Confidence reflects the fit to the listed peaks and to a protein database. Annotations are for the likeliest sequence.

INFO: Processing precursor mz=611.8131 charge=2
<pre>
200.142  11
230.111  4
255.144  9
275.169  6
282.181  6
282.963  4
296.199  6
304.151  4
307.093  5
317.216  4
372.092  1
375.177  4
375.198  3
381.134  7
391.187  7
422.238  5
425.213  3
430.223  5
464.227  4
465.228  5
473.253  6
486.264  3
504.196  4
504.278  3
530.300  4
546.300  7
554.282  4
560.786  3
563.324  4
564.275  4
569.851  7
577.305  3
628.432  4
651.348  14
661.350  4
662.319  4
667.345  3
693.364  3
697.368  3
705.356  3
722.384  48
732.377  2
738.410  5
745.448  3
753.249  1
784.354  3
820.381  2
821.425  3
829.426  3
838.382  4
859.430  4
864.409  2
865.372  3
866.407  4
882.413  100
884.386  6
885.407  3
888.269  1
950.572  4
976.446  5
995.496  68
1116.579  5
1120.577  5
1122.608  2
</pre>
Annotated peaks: 504.278 y4, 651.348 y5 +F, 722.384 y6 +A, 882.413 y7 +C(+57.02), 995.496 y8 +I, 486.264 y4-H2O, 705.356 y6-NH3, 864.409 y7-H2O, 554.282 b5-H2O, 200.142 a2
Leading candidate: NLIC(+57.02)AFLTDR (0.99)
Modified residues: carbamidomethylation on C4 | Formula: C53H87N15O16S | Precursor mass error: -4.9 ppm | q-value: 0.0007 | Observed mass: 1221.612 Da

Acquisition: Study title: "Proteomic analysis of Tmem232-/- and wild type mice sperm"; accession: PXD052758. Sampled organism(s): Mus musculus. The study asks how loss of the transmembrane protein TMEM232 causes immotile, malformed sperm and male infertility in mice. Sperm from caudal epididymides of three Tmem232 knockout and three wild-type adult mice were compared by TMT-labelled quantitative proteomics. Experimental condition: material: sperm from caudal epididymis; time: 8 weeks old; multiplexed genotypes: Tmem232 knockout and wild type. Proteins were digested with trypsin. Instrument | timsTOF Pro. Multiply charged fragments may be listed at their singly charged m/z, since the data were charge-deconvoluted.